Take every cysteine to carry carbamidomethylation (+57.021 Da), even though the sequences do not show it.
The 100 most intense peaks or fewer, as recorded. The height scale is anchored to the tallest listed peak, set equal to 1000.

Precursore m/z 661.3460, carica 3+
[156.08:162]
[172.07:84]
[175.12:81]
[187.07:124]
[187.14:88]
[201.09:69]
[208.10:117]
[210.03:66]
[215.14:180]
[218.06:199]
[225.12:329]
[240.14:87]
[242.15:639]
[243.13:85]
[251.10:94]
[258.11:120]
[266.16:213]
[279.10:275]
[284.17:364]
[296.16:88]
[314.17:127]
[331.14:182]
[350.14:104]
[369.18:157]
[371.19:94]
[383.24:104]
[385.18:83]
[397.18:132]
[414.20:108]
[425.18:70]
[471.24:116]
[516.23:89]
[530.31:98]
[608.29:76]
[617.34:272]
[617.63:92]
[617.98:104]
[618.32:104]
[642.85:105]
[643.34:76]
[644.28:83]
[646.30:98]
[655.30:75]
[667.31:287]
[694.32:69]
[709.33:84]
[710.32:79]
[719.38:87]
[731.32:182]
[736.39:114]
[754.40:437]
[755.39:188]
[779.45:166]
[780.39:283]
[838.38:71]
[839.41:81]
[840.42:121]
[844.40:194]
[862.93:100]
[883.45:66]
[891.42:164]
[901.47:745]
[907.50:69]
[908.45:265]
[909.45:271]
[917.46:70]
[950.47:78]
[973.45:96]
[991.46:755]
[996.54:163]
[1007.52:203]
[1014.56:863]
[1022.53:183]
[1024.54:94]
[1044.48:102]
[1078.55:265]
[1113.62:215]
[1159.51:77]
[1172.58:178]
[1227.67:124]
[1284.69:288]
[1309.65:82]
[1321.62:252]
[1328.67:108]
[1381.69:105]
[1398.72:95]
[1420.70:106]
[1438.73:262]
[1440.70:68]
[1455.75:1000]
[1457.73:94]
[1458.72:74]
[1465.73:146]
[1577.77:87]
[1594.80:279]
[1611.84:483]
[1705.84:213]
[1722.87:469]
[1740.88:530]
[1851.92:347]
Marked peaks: 1455.75 [y13], 1014.56 [y8], 901.47 [y7], 242.15 [b2], 1740.88 [y16], 1611.84 [y15], 1722.87 [y16-H2O], 754.40 [y6], 284.17 [y2], 1851.92 [y17-NH3], 225.12 [b2-NH3], 1284.69 [y11], 617.34 [y5], 1438.73 [y13-NH3], 1113.62 [y9], 266.16 [y2-H2O], 996.54 [y8-H2O], 187.07 [EG internal], 1227.67 [y10], 258.11 [QE internal], 471.24 [HSFV internal], 736.39 [y6-H2O], 414.20 [QEGV internal], 642.85 [y11(2+)], 383.24 [y3], 530.31 [y4], 1398.72 [y12], 371.19 [b3], 719.38 [y13-H2O(2+)], 172.07 [GN internal], 385.18 [NGNV internal], 950.47 [b10-H2O]
Best hit: IQEGVGNGNVLFHSFVHK 0.99
Mods: none
Molecular formula: C90H136N26O25
Monoisotopic mass: 1981.0170 Da
Explained intensity: 49%
Protein match: Suppressor of SWI4 1 homolog (Ppan, Q91YU8)
Residues whose order the peaks leave open: I1-Q2, G4-V5, H17-K18

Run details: Sample from Mus musculus. Sample details: strain: EGFP-SSC cell line; material: spermatogonial stem cell lysate; time: 48 h differentiation co-culture; extract: biotin-streptavidin peptide pull-down, on-bead digest. Digestion protease: trypsin. Instrument | Orbitrap Fusion Lumos. Processing: isotope clusters collapsed and converted to charge 1; other peaks left as measured.